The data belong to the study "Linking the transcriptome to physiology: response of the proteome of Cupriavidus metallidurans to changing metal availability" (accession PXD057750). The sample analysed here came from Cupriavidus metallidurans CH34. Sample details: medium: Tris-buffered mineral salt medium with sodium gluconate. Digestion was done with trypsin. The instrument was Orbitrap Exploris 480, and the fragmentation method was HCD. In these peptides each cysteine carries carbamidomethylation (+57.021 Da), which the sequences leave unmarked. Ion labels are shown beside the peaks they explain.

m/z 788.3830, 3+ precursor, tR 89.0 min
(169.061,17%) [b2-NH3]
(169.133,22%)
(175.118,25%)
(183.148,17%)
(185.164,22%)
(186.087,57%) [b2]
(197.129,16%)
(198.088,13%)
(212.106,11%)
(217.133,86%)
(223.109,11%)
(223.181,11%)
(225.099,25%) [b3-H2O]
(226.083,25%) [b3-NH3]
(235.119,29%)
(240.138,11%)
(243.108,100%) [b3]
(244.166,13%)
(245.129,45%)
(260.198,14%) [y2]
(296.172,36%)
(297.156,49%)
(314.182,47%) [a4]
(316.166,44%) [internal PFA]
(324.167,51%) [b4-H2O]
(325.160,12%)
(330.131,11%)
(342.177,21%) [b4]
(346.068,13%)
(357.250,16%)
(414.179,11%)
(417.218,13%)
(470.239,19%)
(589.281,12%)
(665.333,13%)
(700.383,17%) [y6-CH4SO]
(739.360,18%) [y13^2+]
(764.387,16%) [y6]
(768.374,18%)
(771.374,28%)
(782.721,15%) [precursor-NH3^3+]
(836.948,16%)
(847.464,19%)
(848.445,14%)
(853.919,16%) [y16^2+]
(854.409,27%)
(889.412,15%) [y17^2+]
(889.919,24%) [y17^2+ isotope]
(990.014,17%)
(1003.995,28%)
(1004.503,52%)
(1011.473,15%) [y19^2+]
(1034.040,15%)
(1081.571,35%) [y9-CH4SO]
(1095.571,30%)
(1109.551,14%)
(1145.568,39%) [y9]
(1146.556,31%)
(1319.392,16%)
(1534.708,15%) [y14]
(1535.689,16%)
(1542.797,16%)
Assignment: QGGVPFATAGSGSTPHFVEEM[+15.9949]LK [fairly high]
Share of listed intensity explained: 41%; Cleavages seen: 10 of 22; Organism: Cupriavidus metallidurans; Stretches of unproven order: Q1-G2, P5-F6, T8-A9, S11-T14, P15-F17, V18-M21, L22-K23